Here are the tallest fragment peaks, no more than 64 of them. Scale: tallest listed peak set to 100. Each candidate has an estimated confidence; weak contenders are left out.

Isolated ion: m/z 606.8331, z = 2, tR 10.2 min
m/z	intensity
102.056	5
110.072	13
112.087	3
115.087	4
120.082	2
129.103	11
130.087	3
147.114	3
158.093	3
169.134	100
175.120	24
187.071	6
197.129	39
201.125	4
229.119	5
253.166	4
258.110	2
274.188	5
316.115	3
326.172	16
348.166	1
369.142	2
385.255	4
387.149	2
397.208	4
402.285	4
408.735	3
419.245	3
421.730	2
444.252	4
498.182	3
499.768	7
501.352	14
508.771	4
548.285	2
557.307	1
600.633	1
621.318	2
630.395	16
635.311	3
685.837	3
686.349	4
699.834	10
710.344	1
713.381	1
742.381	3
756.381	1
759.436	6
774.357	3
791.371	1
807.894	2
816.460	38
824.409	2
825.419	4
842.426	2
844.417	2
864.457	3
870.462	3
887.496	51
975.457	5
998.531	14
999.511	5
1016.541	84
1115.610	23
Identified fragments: 175.12 y1 +R, 274.19 y2 +V, 402.29 y3 +K, 501.35 y4 +V, 630.40 y5 +E, 759.44 y6 +E, 816.46 y7 +G, 408.74 y7++, 887.50 y8 +A, 444.25 y8++, 1016.54 y9 +E, 508.77 y9++, 1115.61 y10 +V, 197.13 b2 +PV, 326.17 b3 +E, 397.21 b4 +A, 158.09 y1-NH3, 385.26 y3-NH3, 998.53 y9-H2O, 999.51 y9-NH3, 499.77 y9-H2O++, 169.13 a2, 187.07 int(GE), 201.13 int(VE-CO), 229.12 int(VE), 258.11 int(EAG), 316.12 int(GEE), 102.06 imm(E), 112.09 imm(R-NH3)
Proposed peptide: PVEAGEEVKVR
Confidence: 0.99
Also possible: -
Calculated monoisotopic mass: 1211.6510 Da
Precursor mass error: +0.5 ppm
Matched intensity: 81%
Cleavages seen: 10 of 10
Protein: Protein-glutamine gamma-glutamyltransferase 2 (TGM2, P21980)
Protein positions: 641-651
Organism: Homo sapiens
Order not fixed by the main ion series: none

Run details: The material is from Homo sapiens. How were the ions fragmented? By HCD.